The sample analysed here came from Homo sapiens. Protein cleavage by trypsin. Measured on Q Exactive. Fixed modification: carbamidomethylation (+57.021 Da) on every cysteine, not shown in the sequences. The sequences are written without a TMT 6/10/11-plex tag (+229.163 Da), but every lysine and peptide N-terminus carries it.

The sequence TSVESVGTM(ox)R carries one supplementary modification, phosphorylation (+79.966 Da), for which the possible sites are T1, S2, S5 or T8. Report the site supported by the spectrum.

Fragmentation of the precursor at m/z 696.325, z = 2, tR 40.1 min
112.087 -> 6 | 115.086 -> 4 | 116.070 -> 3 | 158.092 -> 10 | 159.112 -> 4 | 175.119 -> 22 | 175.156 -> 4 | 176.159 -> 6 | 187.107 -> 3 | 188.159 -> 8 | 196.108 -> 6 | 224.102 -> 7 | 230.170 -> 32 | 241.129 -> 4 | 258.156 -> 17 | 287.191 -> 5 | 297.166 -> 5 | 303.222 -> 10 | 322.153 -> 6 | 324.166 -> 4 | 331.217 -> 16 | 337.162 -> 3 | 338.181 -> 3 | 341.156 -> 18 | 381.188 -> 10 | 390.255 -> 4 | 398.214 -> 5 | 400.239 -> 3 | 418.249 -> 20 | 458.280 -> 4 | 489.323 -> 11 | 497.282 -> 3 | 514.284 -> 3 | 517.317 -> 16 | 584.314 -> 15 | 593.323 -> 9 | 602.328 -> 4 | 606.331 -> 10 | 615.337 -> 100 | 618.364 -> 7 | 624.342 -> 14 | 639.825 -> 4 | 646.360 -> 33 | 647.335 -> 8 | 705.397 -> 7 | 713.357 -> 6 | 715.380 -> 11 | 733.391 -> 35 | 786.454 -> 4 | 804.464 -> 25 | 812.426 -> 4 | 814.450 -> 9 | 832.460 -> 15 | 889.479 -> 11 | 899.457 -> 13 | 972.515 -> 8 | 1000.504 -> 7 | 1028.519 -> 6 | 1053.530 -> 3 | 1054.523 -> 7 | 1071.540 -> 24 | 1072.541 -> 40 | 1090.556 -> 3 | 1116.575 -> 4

Agreement with b5 at 733.391, b6 at 832.460 and b7 at 889.479 is found for T8 but not for S5. A modification at T8 accounts for b2 at 418.249, b4 at 646.360 and b5 at 733.391, whereas one at S2 does not. There is a fit between b2 at 418.249, b4 at 646.360 and b5 at 733.391 and T8, and none between b2 at 418.249, b4 at 646.360 and b5 at 733.391 and T1. The modification resides on T8; written in full, TSVESVGT(ph)M(ox)R.

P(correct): 98%
Ions assigned:
- imm R-NH3, 112.087
- y1-NH3, 158.092
- y1, 175.119
- cleaved tag, 230.170
- y2-CH4SO, 258.156
- a1, 303.222
- y2, 322.153
- b1, 331.217
- a2, 390.255
- b2-H2O, 400.239
- b2, 418.249
- a3, 489.323
- b3, 517.317
- a4, 618.364
- b4, 646.360
- p-H3PO4 2+, 647.335
- a5, 705.397
- b5-H2O, 715.380
- b5, 733.391
- a6, 804.464
- b6-H2O, 814.450
- b6, 832.460
- b7, 889.479
- b8-H3PO4, 972.515